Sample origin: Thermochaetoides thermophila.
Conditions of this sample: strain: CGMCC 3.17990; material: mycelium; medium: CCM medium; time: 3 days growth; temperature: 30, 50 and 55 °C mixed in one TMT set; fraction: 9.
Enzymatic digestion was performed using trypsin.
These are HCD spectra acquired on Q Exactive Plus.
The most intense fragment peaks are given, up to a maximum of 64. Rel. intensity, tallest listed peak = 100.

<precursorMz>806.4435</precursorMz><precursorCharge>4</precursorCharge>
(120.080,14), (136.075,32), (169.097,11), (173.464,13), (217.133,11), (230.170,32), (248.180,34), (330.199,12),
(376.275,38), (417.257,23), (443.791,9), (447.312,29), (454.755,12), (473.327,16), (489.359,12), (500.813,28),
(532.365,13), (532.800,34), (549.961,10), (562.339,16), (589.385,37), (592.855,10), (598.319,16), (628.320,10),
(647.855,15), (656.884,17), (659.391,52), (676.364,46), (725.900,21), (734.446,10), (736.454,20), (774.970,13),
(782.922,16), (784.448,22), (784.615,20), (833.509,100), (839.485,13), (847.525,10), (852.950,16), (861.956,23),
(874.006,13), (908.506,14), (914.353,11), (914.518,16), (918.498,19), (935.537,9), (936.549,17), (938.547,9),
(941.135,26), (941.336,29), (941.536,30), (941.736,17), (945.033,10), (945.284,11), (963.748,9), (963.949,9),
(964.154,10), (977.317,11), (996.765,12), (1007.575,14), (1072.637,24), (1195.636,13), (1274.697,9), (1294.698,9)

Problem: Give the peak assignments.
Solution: y1 (376.275); y3 (532.365); y4 (589.385); y5 (736.454); y6 (833.509); y6^2+ (417.257); y9 (1072.637); y11 (1274.697); b6 (908.506); b6^2+ (454.755); b7 (1007.575); b8^2+ (532.800); b9 (1195.636); b9^2+ (598.319); b10 (1294.698); b10^2+ (647.855); b11^2+ (676.364); b12^2+ (725.900); b13^2+ (782.922); b15^2+ (861.956); b16^2+ (918.498); b15-H2O^2+ (852.950); internal PA (169.097); F immonium (120.080); intact tag (230.170)

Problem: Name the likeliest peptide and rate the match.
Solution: [TMT6plex]-VAEHLEVGMVGVNTGLISDPAAPFGGVK[TMT6plex]
ID confidence: firm

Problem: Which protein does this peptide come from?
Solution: Succinate-semialdehyde dehydrogenase (CTHT_0073510, G0SHV5, Chaetomium thermophilum), residues 436 to 463.

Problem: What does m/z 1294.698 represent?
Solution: The peak at m/z 1294.698 belongs to b10, i.e. the first 10 residues (VAEHLEVGMV), charge 1+.

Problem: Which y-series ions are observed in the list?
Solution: y1, y3, y4, y5, y6, y9 and y11.